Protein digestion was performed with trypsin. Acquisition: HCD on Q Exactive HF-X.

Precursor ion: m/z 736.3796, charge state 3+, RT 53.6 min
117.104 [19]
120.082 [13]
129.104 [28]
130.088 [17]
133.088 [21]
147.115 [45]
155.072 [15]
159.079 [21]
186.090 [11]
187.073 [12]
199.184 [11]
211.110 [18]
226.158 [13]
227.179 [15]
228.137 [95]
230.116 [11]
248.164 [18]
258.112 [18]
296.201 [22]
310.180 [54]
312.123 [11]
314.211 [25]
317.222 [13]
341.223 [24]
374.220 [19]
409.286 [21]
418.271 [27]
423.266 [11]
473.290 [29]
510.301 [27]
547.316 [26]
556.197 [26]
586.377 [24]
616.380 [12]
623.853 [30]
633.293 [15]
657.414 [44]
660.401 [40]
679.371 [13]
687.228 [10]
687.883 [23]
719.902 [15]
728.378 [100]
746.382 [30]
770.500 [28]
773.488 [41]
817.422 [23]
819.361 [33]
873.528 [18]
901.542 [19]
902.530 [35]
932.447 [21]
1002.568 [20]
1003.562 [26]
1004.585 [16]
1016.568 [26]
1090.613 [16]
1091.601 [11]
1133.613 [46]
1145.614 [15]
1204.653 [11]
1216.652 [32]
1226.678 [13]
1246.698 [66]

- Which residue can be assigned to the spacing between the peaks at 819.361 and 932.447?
  Taking the difference yields 113.086, in agreement with leucine or isoleucine (L/I), residue mass 113.084.

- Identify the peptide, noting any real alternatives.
  DAPKYDELANSTEILETGIK
Certainty: very likely, 90%

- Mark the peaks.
  129.104	y1-H2O
130.088	y1-NH3
147.115	y1
159.079	a2
187.073	b2
317.222	y3
418.271	y4
547.316	y5
633.293	internal PKYDE
660.401	y6
746.382	internal PKYDEL
773.488	y7
819.361	b7
902.530	y8
932.447	b8
1090.613	y10
1204.653	y11

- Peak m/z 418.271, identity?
  Identity of m/z 418.271: y4 - the last 4 residues (TGIK), charge 1+.

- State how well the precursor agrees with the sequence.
  The m/z calculates to 736.3741, so the error is +7.5 ppm.

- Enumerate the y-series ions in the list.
  y1, y3, y4, y5, y6, y7, y8, y10 and y11.

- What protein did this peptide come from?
  ATP synthase subunit beta (atpD, A0AB35FWI9, Leuconostoc gelidum), residues 116 to 135 (not unique: other genes encoding it, 1).